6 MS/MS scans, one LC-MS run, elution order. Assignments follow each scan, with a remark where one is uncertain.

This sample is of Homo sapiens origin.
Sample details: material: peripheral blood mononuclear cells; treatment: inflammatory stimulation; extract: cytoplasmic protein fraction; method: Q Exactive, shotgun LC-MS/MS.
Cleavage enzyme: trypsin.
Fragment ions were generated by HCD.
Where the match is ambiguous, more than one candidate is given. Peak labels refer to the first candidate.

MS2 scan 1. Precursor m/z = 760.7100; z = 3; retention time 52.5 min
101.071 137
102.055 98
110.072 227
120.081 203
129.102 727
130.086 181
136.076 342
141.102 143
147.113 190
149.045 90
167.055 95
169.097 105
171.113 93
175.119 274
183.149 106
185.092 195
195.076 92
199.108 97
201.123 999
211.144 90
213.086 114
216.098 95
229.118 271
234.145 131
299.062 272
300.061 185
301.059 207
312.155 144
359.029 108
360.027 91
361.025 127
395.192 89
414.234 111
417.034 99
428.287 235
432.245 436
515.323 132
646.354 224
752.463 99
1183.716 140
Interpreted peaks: 147.113: y1 +K | 234.145: y2 +S | 432.245: y4 +PT | 229.118: b2 +DL | 129.102: y1-18 | 130.086: y1-17 | 414.234: y4-18 | 312.155: b3-18 | 201.123: a2 | 136.076: imm(Y)
Candidate peptides: {"DLTTGYDDSQ(+0.98)PDKKAVLPTSK": 0.70, "DLTTGYDDSQPDKKAVLPTSK as its M+1 isotope": 0.20}
Either deamidation, or the instrument picked a heavier isotope.
Species: Homo sapiens

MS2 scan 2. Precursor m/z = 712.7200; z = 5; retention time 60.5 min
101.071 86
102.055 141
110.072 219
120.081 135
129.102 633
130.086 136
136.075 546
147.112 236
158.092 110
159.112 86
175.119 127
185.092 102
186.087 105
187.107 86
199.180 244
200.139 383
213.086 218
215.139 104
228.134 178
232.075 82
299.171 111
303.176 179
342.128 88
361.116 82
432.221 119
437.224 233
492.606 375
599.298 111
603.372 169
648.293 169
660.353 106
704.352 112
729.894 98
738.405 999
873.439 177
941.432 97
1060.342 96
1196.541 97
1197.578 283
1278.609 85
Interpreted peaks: 175.119: y1 +R | 303.176: y2 +Q | 432.221: y3 +E | 648.293: y5 +TD | 873.439: y7 +PK | 437.224: y7^2 | 738.405: y12^2 | 492.606: y12^3 | 187.107: b2 +VS | 158.092: y1-17 | 729.894: y12-17^2 | 159.112: a2 | 185.092: int(N(+0.98)P-28) | 213.086: int(N(+0.98)P) | 232.075: int(C(+57.02)A) | 342.128: int(PDE) | 361.116: int(C(+57.02)AE) | 603.372: int(PRVIH) | 101.071: imm(Q) | 102.055: imm(E) | 110.072: imm(H) | 136.075: imm(Y)
Candidate peptides: {"VSVC(+57.02)AETYN(+0.98)PDEEEEDTDPRVIHPKTDEQR": 0.55}

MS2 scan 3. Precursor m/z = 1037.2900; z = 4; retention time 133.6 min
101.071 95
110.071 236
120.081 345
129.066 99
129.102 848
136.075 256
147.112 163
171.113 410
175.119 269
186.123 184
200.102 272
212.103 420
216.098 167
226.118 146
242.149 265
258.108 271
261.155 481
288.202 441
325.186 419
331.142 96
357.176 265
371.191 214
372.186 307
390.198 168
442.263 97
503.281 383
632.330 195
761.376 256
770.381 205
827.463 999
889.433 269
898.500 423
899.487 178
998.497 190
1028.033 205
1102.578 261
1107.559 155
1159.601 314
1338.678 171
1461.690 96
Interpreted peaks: 147.112: y1 +K | 261.155: y2 +N | 390.198: y3 +E | 503.281: y4 +L | 827.463: y7 +PNI | 898.500: y8 +A | 1102.578: y10 +GF | 1159.601: y11 +G | 171.113: b2 +IG | 242.149: b3 +A | 371.191: b4 +E | 770.381: b7 +VYH | 129.102: y1-18 | 372.186: y3-18 | 101.071: int(GA-28) | 129.066: int(GA) | 186.123: int(GK) | 212.103: int(PN) | 216.098: int(TN) | 258.108: int(GAE) | 325.186: int(PNI) | 357.176: int(LEN) | 110.071: imm(H) | 120.081: imm(F) | 136.075: imm(Y)
Candidate peptides: {"IGAEVYHNLKNVIKEKYGKDATNVGDEGGFAPNILENK as its M+1 isotope": 0.80, "IGAEVYHN(+0.98)LKNVIKEKYGKDATNVGDEGGFAPNILENK": 0.05}
Species: Homo sapiens

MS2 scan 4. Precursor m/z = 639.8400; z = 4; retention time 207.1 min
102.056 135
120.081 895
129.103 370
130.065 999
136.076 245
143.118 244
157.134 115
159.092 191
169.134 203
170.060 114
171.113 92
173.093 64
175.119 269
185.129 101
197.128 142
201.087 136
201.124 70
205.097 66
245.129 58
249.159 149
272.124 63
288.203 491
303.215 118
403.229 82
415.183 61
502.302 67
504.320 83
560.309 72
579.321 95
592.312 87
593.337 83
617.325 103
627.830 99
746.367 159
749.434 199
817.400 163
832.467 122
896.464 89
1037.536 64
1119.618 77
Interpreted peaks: 175.119: y1 +R | 303.215: y2 +K | 579.321: y4 +FE | 749.434: y6 +GL | 896.464: y7 +M(+15.99) | 592.312: y10^2 +SSL | 627.830: y11^2 +A | 504.320: b4 | 832.467: y7-64 | 1119.618: y10-64 | 560.309: y10-64^2 | 249.159: a2 | 272.124: int(AEA) | 415.183: int(PSTE) | 102.056: imm(E) | 120.081: imm(F) | 136.076: imm(Y)
Candidate peptides: {"IYKVPSTEAEALASSLM(+15.99)GLFEKR": 0.90}
Monoisotopic mass: 2555.3305 Da; Intensity explained: 41%; Cleavages seen: 8 of 22; Species: Homo sapiens; Stretches of unproven order: I1-V4, P5-L12, S14-L16, G18-L19, F20-E21

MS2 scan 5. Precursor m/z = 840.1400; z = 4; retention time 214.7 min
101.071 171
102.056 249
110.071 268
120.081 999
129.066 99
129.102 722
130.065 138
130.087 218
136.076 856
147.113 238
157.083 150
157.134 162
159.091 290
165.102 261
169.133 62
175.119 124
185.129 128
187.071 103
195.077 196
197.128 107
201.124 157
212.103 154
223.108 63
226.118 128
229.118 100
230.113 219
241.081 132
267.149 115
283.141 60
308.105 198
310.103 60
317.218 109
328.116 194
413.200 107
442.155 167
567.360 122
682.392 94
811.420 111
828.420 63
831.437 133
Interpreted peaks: 147.113: y1 +K | 317.218: y3 +AV | 567.360: y5 +HL | 682.392: y6 +D | 811.420: y7 +E | 828.420: y14^2 | 212.103: b2 +NP | 442.155: b4 +DD | 129.102: y1-18 | 130.087: y1-17 | 195.077: b2-17 | 310.103: b3-17 | 157.134: int(LA-28) | 185.129: int(LA) | 187.071: int(GE) | 201.124: int(SL) | 229.118: int(DI) | 230.113: int(TQ) | 328.116: int(PDD) | 101.071: imm(Q) | 102.056: imm(E) | 110.071: imm(H) | 120.081: imm(F) | 136.076: imm(Y) | 159.091: imm(W)
Candidate peptides: {"NPDDITQEEYGEFYKSLTNDWEDHLAVK as its M+1 isotope": 0.90}
Monoisotopic mass: 3355.5157 Da; Intensity explained: 77%; Cleavages seen: 8 of 27; Species: Homo sapiens; Stretches of unproven order: N1-P2, I5-Y14, K15-W21, H24-L25, A26-V27

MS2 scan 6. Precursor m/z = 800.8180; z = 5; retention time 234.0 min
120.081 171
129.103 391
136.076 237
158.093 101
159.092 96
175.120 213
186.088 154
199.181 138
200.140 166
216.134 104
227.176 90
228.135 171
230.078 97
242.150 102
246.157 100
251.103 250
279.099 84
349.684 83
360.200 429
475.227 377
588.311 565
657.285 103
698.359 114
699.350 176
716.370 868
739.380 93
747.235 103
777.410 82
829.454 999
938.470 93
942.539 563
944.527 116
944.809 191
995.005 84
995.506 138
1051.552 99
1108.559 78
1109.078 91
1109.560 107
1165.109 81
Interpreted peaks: 175.120: y1 +R | 246.157: y2 +A | 360.200: y3 +N | 475.227: y4 +D | 588.311: y5 +I | 716.370: y6 +Q | 829.454: y7 +L | 942.539: y8 +L | 279.099: b2 +DY | 657.285: b5 +SKY | 938.470: b15^2 | 995.005: b16^2 +I | 1051.552: b17^2 +L | 1108.559: b18^2 +N | 739.380: b18^3 | 1165.109: b19^2 +L | 158.093: y1-17 | 698.359: y6-18 | 699.350: y6-17 | 349.684: y6-18^2 | 251.103: a2 | 186.088: int(NA) | 199.181: int(IL-28) | 200.140: int(LN-28) | 216.134: int(SK) | 227.176: int(IL) | 228.135: int(LN) | 230.078: int(DN) | 242.150: int(QI) | 136.076: imm(Y) | 995.506: b16^2+i
Candidate peptides: {"DYSKYYKTIDDLKNQILNLTTDNANILLQIDNAR": 0.90}
Monoisotopic mass: 3999.0589 Da; Intensity explained: 84%; Cleavages seen: 15 of 33; Species: Homo sapiens; Stretches of unproven order: D1-Y2, S3-Y5, Y6-Q15, T20-I26